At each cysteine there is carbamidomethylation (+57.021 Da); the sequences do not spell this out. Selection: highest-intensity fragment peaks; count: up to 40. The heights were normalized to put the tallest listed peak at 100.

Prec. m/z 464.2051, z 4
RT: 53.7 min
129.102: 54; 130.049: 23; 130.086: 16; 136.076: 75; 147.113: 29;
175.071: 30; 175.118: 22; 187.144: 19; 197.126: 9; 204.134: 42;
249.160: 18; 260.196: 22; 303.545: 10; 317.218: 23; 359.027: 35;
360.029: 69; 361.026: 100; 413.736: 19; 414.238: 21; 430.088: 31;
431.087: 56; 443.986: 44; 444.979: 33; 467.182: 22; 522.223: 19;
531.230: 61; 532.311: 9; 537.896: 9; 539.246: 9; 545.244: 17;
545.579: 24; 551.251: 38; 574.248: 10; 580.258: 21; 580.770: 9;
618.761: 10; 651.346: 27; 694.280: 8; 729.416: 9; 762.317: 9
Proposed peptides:
#1 DSGRDYVSQFEGSALGK, carrying a calcium ion in place of two protons (+37.947 Da) at an undetermined site [probable, 90%]
Protein match: Apolipoprotein A-I (APOA1, P02647)
Position in protein: 48-64
Interpreted peaks: {"y1-H2O": 129.102, "y1-NH3": 130.086, "imm(Y)": 136.076, "y1": 147.113, "a2": 175.071, "y2": 204.134, "y3": 317.218, "y10-H2O^2": 522.223, "y10^2": 531.230, "y6": 532.311, "y15^3": 551.251, "y16^3": 580.258, "y11^2": 580.770, "b6": 694.280}

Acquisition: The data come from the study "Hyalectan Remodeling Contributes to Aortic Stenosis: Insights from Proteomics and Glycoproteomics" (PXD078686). Organism(s): Homo sapiens. Recorded for this sample: material: aortic valve leaflet; extract: 4 M guanidine hydrochloride extract (core matrisome), deglycosylated. Proteins were digested with trypsin. The fragmentation method was HCD, and the measurements were made on Q Exactive HF.